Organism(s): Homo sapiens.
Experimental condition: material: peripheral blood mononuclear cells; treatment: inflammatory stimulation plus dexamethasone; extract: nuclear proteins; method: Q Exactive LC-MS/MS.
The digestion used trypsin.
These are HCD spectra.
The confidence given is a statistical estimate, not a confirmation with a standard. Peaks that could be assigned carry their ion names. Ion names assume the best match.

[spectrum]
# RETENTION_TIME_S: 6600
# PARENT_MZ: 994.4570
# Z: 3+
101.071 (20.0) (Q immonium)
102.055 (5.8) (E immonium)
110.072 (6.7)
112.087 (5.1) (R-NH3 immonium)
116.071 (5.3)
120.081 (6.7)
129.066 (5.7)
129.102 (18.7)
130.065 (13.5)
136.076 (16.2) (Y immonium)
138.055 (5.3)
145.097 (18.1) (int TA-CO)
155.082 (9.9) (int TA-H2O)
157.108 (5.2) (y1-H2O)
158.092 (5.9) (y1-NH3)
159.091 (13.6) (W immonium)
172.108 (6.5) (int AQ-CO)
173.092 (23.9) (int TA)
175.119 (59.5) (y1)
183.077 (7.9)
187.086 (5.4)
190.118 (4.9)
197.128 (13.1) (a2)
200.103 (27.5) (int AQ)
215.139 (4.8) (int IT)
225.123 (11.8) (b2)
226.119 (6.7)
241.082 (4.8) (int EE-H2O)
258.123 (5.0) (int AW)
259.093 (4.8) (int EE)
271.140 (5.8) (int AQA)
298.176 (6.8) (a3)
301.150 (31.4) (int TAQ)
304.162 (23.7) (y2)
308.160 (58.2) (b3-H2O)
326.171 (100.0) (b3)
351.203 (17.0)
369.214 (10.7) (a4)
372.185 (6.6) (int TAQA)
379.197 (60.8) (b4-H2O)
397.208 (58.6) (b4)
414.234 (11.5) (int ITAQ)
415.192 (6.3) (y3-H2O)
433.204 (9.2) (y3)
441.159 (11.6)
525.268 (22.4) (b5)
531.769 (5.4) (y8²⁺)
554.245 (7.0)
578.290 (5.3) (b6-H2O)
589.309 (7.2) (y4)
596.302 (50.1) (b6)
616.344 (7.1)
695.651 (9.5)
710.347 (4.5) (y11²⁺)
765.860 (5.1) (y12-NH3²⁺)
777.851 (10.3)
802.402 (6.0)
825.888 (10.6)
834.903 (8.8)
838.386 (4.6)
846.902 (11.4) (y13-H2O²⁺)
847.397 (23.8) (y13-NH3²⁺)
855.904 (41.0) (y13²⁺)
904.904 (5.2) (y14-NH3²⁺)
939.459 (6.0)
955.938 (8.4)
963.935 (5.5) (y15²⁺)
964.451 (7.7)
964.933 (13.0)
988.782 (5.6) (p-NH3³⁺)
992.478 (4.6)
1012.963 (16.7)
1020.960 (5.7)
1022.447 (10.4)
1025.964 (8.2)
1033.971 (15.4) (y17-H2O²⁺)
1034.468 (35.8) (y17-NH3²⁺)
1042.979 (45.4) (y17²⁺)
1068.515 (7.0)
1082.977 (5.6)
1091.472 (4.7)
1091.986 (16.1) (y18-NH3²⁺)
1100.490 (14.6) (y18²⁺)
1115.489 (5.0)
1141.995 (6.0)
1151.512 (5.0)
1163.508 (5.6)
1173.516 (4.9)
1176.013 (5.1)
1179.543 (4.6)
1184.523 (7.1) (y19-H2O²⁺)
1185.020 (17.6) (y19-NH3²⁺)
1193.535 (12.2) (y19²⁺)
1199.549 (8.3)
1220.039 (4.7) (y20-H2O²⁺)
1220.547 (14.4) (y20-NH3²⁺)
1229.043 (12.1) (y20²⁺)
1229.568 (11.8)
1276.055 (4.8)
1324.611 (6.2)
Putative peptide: [-17.0265]-QITAQAWDGTTDYQVEETSREREER
How sure: secure, 99%
Alternative assignments: n/a
Modifications: cyclisation to pyroglutamate on the N-terminus; Calculated mass: 2980.3435 Da; Precursor mass error: +1.9 ppm; From protein: 17S U2 SnRNP complex component HTATSF1 (HTATSF1, O43719); Organism: Homo sapiens; Precursor neutral mass: 2980.349 Da